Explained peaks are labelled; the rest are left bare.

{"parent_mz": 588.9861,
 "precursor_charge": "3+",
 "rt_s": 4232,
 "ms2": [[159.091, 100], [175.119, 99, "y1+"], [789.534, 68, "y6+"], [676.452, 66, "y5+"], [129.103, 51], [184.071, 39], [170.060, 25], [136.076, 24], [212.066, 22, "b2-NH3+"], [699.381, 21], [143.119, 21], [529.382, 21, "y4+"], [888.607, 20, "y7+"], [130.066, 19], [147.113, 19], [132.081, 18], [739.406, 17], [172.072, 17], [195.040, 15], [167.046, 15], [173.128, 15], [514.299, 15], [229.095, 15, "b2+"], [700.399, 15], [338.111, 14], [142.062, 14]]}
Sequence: NNGNMSSATVLFILKR (strong)
Matched intensity: 39%
Backbone bonds with an ion: 6 of 15
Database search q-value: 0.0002
Observed mass: 1763.936 Da

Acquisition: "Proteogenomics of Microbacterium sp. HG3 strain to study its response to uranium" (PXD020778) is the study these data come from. The sample was prepared from Microbacterium sp. Recorded for this sample: strain: HG3. The enzyme used for digestion was trypsin. The experiment used Q Exactive HF as its mass spectrometer.